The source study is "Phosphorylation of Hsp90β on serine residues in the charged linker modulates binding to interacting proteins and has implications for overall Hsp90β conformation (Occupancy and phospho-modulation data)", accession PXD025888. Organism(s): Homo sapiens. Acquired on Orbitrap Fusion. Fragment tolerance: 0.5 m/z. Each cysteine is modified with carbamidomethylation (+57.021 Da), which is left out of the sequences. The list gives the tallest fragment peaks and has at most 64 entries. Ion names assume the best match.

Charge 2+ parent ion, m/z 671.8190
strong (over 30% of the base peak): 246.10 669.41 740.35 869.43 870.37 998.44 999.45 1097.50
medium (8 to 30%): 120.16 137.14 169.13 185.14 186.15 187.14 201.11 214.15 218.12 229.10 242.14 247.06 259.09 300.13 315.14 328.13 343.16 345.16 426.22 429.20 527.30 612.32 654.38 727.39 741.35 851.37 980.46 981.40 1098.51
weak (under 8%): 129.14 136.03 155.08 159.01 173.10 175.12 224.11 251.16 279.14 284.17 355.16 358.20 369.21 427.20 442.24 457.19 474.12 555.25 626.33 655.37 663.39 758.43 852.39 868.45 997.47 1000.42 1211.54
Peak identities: 185.14 is y1 +R(+10) | 242.14 is y2 +G | 355.16 is y3 +L | 426.22 is y4 +A | 555.25 is y5 +E | 612.32 is y6 +G | 669.41 is y7 +G | 740.35 is y8 +A | 869.43 is y9 +E | 998.44 is y10 +E | 1097.50 is y11 +V | 1211.54 is y12 +N | 246.10 is b2 +MN | 345.16 is b3 +V | 474.12 is b4 +E | 224.11 is y2-18 | 851.37 is y9-18 | 980.46 is y10-18 | 229.10 is b2-17 | 328.13 is b3-17 | 457.19 is b4-17 | 218.12 is a2 | 427.20 is y4 M+1 | 741.35 is y8 M+1 | 870.37 is y9 M+1 | 999.45 is y10 M+1 | 1098.51 is y11 M+1
Top candidate: MNVEEAGGEALGR(+10)
Probability correct: 0.99
Modified residues: a heavy SILAC label on R13 | Theoretical neutral mass: 1341.6222 Da | From protein: Hemoglobin subunit epsilon (HBE1, P02100) | Residues: 19-31 | Protein's organism: Homo sapiens | Measured neutral mass: 1341.623 Da